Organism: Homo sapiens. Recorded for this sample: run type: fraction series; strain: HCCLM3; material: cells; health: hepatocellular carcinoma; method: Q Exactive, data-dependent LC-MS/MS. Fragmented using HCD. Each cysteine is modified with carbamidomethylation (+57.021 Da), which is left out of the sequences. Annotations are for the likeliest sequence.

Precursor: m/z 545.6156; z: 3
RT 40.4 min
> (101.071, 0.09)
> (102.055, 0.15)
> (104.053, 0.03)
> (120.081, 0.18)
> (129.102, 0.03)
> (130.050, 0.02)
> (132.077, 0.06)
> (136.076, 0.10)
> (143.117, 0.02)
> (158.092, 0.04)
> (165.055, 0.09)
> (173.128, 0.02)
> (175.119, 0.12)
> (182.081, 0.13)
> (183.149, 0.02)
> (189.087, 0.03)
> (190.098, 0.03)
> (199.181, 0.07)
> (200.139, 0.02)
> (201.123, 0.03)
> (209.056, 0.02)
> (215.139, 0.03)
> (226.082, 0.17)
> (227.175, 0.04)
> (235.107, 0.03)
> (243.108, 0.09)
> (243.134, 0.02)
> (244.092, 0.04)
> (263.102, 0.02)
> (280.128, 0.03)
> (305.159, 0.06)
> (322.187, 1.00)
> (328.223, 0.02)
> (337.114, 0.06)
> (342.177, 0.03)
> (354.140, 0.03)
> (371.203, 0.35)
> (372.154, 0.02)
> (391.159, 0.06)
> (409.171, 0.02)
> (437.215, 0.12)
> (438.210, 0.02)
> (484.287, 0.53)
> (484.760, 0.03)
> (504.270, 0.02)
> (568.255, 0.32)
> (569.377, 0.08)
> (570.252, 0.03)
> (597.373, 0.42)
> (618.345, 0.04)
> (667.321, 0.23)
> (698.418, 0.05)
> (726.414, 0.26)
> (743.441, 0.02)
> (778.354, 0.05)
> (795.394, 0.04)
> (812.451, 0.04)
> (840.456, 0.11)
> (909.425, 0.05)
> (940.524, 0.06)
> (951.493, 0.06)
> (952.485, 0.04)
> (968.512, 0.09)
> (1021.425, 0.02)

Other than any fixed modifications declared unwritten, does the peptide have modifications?
Negative.

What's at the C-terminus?
That is arginine (R).

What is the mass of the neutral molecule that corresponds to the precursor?
1633.825 Da, obtained as 3 × (m/z − 1.00728).

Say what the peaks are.
imm(Q)	101.07
imm(E)	102.06
imm(M)	104.05
b2-NH3++	120.08
y1-NH3	158.09
y1	175.12
int. II-CO	199.18
int. IE-CO	215.14
int. EN-H2O	226.08
int. II	227.18
int. DF-CO	235.11
int. NQ	243.11
int. IE	243.13
int. EN	244.09
int. DF	263.10
y2-NH3	305.16
y2	322.19
int. NQV	342.18
b3	371.20
y3	437.22
b4	484.29
b8++	484.76
y4	568.26
a5	569.38
b5	597.37
y5	667.32
a6	698.42
b6	726.41
y6-NH3	778.35
b7	840.46
y7	909.43
a8	940.52
b8-NH3	951.49
b8	968.51

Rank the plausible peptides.
  RVDIIENQVMDFR, probability 0.99

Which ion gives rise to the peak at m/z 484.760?
The peak at m/z 484.760 is b8++: the first 8 residues (RVDIIENQ), charge 2+.